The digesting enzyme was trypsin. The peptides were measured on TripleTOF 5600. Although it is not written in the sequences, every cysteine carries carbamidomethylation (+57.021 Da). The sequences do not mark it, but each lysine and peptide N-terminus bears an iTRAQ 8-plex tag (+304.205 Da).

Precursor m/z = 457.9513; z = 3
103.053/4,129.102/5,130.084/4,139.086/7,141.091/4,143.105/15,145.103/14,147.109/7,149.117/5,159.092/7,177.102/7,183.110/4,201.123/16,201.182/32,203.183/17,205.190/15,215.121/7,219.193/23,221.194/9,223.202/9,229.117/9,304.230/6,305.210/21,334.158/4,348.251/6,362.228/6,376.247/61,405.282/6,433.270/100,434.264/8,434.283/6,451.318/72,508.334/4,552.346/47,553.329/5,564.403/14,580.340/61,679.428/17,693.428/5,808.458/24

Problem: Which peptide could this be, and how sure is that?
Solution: AGFLDLK (0.99)

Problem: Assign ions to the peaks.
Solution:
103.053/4 ?,129.102/5 ?,130.084/4 ?,139.086/7 ?,141.091/4 ?,143.105/15 ?,145.103/14 ?,147.109/7 ?,149.117/5 ?,159.092/7 ?,177.102/7 ?,183.110/4 ?,201.123/16 int(LD-CO),201.182/32 ?,203.183/17 ?,205.190/15 ?,215.121/7 ?,219.193/23 ?,221.194/9 ?,223.202/9 ?,229.117/9 int(LD),304.230/6 ?,305.210/21 ?,334.158/4 ?,348.251/6 a1,362.228/6 ?,376.247/61 b1,405.282/6 a2,433.270/100 b2,434.264/8 ?,434.283/6 ?,451.318/72 y1,508.334/4 ?,552.346/47 a3,553.329/5 ?,564.403/14 y2,580.340/61 b3,679.428/17 y3,693.428/5 b4,808.458/24 b5

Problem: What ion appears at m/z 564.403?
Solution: The signal at m/z 564.403 is annotated y2: the last 2 residues (LK), charge 1+.